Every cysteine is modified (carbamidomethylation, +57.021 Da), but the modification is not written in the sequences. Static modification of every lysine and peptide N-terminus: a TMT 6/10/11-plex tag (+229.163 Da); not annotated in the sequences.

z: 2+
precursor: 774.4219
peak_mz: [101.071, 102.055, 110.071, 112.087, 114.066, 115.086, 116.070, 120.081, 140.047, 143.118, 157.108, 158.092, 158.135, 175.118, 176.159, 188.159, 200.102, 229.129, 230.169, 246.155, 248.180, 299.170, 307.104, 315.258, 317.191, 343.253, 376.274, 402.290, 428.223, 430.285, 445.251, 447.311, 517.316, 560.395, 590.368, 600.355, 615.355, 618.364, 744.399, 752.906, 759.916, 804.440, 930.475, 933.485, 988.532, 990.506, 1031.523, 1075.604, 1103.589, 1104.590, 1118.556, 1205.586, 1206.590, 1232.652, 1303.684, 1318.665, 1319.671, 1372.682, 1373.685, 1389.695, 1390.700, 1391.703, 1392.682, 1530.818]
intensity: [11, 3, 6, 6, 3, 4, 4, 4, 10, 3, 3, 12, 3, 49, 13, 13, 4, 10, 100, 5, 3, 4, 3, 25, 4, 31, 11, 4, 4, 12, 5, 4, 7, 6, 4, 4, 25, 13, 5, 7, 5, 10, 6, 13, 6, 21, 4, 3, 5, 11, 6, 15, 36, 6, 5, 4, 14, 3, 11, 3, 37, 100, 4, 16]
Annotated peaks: y1 +R = 175.118 | y2 +A = 246.155 | y3 +A = 317.191 | y4 +Q = 445.251 | y6 +GI = 615.355 | y7 +E = 744.399 | y8 +W = 930.475 | y9 +T = 1031.523 | y10 +S = 1118.556 | y11 +S = 1205.586 | b1 +L = 343.253 | b2 +S = 430.285 | b3 +S = 517.316 | b4 +T = 618.364 | b5 +W = 804.440 | b6 +E = 933.485 | b7 +G = 990.506 | b8 +I = 1103.589 | y1-H2O = 157.108 | y1-NH3 = 158.092 | y2-NH3 = 229.129 | y4-NH3 = 428.223 | b4-H2O = 600.355 | a1 = 315.258 | a2 = 402.290 | a4 = 590.368 | GIQ internal = 299.170 | Q immonium = 101.071 | E immonium = 102.055 | R-NH3 immonium = 112.087 | whole tag = 230.169
Sequence: LSSTWEGIQAAR
Confidence: 99%
Mods: only the fixed ones
Calculated mass: 1546.8306 Da
Error: -0.9 ppm
Share of listed intensity explained: 54%
Source protein: Transaldolase (NEMVEDRAFT_v1g177058, A7RF51)
Location: 133-144
Organism: Nematostella vectensis
Measured neutral mass: 1546.829 Da

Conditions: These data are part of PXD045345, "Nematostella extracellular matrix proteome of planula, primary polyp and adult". The origin of the sample is Nematostella vectensis. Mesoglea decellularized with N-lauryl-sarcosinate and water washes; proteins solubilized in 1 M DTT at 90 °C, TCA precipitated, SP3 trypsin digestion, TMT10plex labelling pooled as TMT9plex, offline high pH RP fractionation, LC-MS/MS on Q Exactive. Sample details: material: decellularized mesoglea (extracellular matrix). Enzyme used for proteolysis: trypsin. MS instrument: Q Exactive.